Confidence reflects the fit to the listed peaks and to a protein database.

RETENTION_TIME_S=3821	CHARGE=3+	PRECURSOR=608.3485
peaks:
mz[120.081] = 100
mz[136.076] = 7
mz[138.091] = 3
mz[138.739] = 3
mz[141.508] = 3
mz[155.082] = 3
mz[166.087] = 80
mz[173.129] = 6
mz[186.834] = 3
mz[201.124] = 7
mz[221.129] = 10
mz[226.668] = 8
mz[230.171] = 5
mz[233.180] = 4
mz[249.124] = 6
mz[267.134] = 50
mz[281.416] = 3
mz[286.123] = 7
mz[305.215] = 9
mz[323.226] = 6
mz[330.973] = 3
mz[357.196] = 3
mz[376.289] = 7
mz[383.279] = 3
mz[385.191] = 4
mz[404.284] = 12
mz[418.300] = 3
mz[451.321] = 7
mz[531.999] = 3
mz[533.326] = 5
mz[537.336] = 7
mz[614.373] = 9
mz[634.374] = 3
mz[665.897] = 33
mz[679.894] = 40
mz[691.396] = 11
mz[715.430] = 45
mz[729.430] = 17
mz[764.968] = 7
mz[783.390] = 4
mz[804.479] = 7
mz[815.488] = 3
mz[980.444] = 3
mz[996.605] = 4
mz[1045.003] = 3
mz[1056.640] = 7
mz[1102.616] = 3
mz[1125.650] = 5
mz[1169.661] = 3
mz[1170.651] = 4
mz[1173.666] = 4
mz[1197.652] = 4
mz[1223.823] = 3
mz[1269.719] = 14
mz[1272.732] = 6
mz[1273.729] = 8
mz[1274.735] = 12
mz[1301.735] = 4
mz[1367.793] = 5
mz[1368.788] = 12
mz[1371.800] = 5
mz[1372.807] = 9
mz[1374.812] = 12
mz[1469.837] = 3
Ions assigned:
* 166.087 = y1+
* 267.134 = y2+
* 404.284 = b1+
* 533.326 = b2+
* 634.374 = b3+
* 691.396 = b4+
* 804.479 = b5+
* 537.336 = b7++
* 614.373 = b9++
* 679.894 = b10++
* 729.430 = b11++
* 249.124 = y2-H2O+
* 1056.640 = b7-NH3+
* 376.289 = a1+
* 155.082 = PG internal
* 173.129 = VT-CO internal
* 201.124 = VT internal
* 286.123 = PGM internal
* 383.279 = ILR internal
* 385.191 = PGMV internal
* 120.081 = F immonium
* 305.215 = whole tag
Candidate: [+304.2071]-VETGILRPGMVVTF (99%)
Modifications: a TMTpro tag on the N-terminus
Molecular formula: C77[13C]7H140N18[15N]2O22S
Protein match: Elongation factor 1-alpha 2 (EEF1A2, Q05639)
Protein's organism: Homo sapiens
Stretches of unproven order: L6-R7, P8-G9

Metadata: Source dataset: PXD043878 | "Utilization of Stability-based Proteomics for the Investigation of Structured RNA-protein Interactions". The sample analysed here came from Homo sapiens. Digestion was done with trypsin. Spectra from Orbitrap Exploris 480, fragmentation method HCD.